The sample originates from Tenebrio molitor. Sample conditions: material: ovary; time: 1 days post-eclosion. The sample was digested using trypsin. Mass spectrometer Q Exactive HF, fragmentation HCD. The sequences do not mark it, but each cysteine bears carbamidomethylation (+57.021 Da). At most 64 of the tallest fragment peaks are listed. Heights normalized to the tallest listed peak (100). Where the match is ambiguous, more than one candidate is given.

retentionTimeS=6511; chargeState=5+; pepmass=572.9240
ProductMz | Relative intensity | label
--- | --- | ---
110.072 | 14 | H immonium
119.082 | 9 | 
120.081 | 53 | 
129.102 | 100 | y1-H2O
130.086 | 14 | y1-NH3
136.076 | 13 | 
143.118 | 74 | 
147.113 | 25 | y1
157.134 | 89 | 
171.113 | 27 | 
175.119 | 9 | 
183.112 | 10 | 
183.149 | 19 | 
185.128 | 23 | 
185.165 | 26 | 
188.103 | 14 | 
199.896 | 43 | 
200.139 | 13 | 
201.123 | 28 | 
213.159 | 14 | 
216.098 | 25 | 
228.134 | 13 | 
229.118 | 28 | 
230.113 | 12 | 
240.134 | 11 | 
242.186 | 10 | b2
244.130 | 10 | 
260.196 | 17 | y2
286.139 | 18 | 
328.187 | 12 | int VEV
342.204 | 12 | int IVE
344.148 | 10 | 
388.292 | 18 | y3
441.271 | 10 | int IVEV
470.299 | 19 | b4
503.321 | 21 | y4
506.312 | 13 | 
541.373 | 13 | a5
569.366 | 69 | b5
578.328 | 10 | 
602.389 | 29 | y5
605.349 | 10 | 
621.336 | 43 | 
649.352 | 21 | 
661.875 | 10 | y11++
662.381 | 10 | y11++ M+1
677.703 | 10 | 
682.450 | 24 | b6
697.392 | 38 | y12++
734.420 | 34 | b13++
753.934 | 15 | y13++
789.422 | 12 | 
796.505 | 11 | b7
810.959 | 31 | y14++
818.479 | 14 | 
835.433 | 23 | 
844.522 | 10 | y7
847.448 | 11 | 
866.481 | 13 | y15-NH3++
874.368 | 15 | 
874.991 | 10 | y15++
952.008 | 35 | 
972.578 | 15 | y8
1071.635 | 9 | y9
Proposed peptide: KIVEVLNTNTQNLANHVQEIVDKLK (99%)
Elemental formula: C125H214N36O40
Precursor mass error: +0.6 ppm
Share of listed intensity explained: 43%